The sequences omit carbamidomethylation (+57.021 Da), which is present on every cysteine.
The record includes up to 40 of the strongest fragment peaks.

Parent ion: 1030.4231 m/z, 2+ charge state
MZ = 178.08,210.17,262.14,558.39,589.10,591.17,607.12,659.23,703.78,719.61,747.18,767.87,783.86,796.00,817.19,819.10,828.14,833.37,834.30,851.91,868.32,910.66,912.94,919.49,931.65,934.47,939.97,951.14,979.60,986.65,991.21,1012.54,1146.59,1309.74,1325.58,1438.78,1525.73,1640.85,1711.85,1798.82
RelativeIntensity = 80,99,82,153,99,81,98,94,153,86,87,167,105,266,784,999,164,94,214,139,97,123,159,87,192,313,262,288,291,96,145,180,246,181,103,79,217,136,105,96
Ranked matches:
#1 M[+15.9949]NSADSEYLVTCDGYYR | 0.99
Monoisotopic mass: 2058.8299 Da; Precursor mass error: +0.8 ppm; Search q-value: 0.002; Neutral mass: 2058.832 Da; Order not shown by the fragments: M1-N2, L9-V10, C12-D13, G14-R17
Interpreted peaks:
m/z 558.39: y_4
m/z 833.37: y_6
m/z 934.47: y_7
m/z 1146.59: y_9
m/z 1309.74: y_10
m/z 1438.78: y_11
m/z 1525.73: y_12
m/z 1640.85: y_13
m/z 1711.85: y_14
m/z 1798.82: y_15
m/z 262.14: b_2

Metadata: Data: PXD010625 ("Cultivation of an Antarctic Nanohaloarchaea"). Sample conditions: run type: fraction series; organism: Candidatus Nanohaloarchaeum antarcticus with Halorubrum lacusprofundi (enrichment co-culture); material: cells (whole cell protein extract); extract: SDS-PAGE gel slice, in-gel trypsin digest; fraction: gel slice above 315 kDa. Enzyme used for proteolysis: trypsin. Note that the instrument was Orbitrap Fusion Lumos. Fragments were measured at unit resolution, so match them within 0.5 m/z.